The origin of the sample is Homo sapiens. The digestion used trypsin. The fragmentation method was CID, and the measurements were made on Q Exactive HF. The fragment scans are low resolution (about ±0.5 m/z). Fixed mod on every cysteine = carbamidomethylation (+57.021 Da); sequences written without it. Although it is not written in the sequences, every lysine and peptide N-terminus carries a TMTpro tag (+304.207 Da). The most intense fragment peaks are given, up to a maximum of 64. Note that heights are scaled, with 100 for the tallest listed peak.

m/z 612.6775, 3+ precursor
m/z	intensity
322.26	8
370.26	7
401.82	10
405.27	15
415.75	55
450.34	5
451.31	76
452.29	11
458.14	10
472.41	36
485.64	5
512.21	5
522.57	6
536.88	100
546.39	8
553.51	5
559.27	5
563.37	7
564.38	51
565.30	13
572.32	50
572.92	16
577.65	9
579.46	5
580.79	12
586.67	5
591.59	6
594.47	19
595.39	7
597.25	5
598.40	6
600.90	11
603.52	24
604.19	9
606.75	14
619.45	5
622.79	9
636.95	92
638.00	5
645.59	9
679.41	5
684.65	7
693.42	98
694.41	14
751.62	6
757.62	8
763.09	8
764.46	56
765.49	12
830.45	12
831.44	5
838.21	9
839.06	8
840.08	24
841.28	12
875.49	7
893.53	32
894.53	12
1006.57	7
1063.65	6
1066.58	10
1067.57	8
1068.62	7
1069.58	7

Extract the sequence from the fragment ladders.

From precursor m/z 612.6775 and charge 3+, the neutral mass comes to 1835.011 Da.

For the y series, read from the C-terminus and start from water plus a proton (19.018):
y1 451.31: +432.29 = K(+304.21)
y2 564.38: +113.07 = L/I
y3 693.42: +129.04 = E
y4 764.46: +71.04 = A
y5 893.53: +129.07 = E
y6 1006.57: +113.04 = L/I
Gap between the last y ion and the whole peptide (MH+): 829.45 = an unresolved gap

What the steps support is <gap 829.45>LEAELK; they leave the rest open. Read L as L or I.

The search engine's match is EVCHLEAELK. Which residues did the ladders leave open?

829.45 = [+304.2071]-EVC[+57.0215]H (calculated 829.408)
Calculated mass 1835.011 Da; observed 1835.011 Da.

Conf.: near certain, 99%
Assignments: 415.75 is b4²⁺, 451.31 is y1, 452.29 is y1 M+1, 472.41 is b5²⁺, 536.88 is b6²⁺, 546.39 is y2-H2O, 564.38 is y2, 565.30 is y2 M+1, 572.32 is y7²⁺ or b7²⁺, 606.75 is prec-H2O³⁺, 636.95 is b8²⁺, 693.42 is y3, 694.41 is y3 M+1, 764.46 is y4, 765.49 is y4 M+1, 830.45 is b4, 831.44 is b4 M+1, 875.49 is y5-H2O, 893.53 is y5, 894.53 is y5 M+1, 1006.57 is y6